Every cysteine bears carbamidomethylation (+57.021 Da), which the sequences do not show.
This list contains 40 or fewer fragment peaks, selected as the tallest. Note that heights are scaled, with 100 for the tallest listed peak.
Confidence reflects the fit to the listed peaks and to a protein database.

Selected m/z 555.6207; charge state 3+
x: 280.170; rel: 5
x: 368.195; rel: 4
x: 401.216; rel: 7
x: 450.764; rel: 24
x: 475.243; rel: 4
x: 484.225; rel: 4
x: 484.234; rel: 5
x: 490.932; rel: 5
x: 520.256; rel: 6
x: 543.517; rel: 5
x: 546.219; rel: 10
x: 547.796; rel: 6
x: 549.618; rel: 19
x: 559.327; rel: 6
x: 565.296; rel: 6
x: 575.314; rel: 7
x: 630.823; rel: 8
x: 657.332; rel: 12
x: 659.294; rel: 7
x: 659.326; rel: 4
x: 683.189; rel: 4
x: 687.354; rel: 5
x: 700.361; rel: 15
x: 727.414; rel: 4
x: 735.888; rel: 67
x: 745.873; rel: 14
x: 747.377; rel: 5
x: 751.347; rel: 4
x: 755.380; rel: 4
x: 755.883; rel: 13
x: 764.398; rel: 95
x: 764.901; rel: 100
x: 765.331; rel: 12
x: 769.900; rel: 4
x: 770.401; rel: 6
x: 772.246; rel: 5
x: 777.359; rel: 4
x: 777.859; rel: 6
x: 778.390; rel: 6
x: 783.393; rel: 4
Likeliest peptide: HGPIMNDLLDRLDR (confidence 0.99)
Theoretical neutral mass: 1663.8464 Da
Error: -3.7 ppm
Share of listed intensity explained: 74%
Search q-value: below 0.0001
Peak annotations: 764.901 y13 2+ M+1, 764.398 y13 2+, 735.888 y12 2+, 450.764 y7 2+, 549.618 precursor-H2O 3+, 745.873 b13 2+, 755.883 y13-NH3 2+, 765.331 b7, 657.332 y5-NH3, 630.823 y10 2+, 565.296 y9 2+, 559.327 y4, 770.401 y6-NH3, 280.170 y4 2+, 687.354 y11 2+

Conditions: The sample originates from Flavobacterium sp. F52. The sample: strain: DSM2064 (UW101); material: whole cells; medium: minimal A medium with xyloglucan. Digestion of the proteins employed trypsin. Spectrometer: Orbitrap Fusion.